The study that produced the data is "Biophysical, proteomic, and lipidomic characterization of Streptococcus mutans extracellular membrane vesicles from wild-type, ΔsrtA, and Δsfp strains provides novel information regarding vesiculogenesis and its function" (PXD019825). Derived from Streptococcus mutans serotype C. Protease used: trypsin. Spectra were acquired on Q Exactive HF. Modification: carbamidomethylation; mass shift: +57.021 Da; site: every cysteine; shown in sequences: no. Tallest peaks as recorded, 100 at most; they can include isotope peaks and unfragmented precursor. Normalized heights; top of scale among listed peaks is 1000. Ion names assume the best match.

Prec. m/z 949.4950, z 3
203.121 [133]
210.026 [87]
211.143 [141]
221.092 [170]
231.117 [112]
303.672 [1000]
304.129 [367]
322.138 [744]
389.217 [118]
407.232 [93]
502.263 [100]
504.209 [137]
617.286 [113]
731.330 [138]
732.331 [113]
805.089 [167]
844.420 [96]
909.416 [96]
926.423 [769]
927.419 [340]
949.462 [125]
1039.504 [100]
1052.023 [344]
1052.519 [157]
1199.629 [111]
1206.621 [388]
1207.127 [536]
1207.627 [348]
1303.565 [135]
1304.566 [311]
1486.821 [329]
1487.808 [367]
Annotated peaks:
y7: 926.423
y8 +I: 1039.504
y18^2+: 1052.023
y21^2+ +PLV: 1206.621
b2 +YG: 221.092
b3 +T: 322.138
b3-18: 304.129
int(LP): 211.143
int(PYNE): 504.209
y7 13C: 927.419
y18^2+ 13C: 1052.519
y21^2+ 13C: 1207.127
y21^2+ 13C2: 1207.627
Best candidate: YGTLPLVHEVGGLRDTVIPYNEFEK
Estimated confidence: highly likely, 90%
Chemical formula: C131H200N32O39 | Calculated mass: 2845.4650 Da | Bond coverage: 6 of 24 | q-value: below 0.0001 | Source protein: Glycogen synthase (glgA, Q8CWX0)